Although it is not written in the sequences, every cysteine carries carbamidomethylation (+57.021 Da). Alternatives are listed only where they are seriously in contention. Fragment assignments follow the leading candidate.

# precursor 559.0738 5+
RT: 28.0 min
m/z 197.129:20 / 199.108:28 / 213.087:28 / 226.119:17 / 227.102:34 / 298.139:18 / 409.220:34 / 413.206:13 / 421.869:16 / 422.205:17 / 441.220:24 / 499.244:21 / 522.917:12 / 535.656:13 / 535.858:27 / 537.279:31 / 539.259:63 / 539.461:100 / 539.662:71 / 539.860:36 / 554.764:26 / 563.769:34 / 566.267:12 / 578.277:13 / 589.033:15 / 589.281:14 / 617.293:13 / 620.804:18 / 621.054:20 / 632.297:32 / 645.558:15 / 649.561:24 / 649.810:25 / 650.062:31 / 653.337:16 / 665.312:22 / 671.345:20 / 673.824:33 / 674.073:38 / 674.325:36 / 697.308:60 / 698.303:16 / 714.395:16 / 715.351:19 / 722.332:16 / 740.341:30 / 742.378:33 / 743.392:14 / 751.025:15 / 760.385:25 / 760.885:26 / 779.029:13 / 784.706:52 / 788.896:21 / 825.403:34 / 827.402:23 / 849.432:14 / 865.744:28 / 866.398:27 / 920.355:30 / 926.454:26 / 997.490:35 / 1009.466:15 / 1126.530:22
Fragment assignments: 197.129 is b2 | 409.220 is y3 | 413.206 is y6(2+) | 421.869 is y10(3+) | 422.205 is y10(3+) 13C | 499.244 is y8(2+) | 537.279 is y4 | 539.259 is y22(5+) | 539.461 is y22(5+) 13C | 539.662 is y22(5+) 13C2 | 539.860 is y22(5+) 13C3 | 554.764 is y9-H2O(2+) | 563.769 is y9(2+) | 632.297 is y10(2+) | 697.308 is y5 | 740.341 is y12(2+) | 751.025 is y18(3+) | 784.706 is y19(3+) | 825.403 is y6 | 827.402 is y20(3+) | 865.744 is y21(3+) | 926.454 is y7 | 997.490 is y8 | 1126.530 is y9
Hits:
1. VPDKTVRWCAVSEHEATKCQSFR (0.99)
Modifications: only the fixed ones | Formula: C119H187N37O37S2 | Calculated mass: 2790.3330 Da | Mass error: -0.1 ppm | Share of listed intensity explained: 50% | Organism: Homo sapiens | Neutral mass: 2790.333 Da | Order not fixed by the main ion series: V6-V11, S12-E13, S21-R23

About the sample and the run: Sample organism: Homo sapiens. Conditions of this sample: strain: primary adipose-derived stem cells; medium: StemPro E8 serum- and albumin-free medium; time: 24 h preconditioning; method: nanoUPLC C18 reversed phase, Q Exactive Plus, positive mode, label-free. Peptides were fragmented with HCD.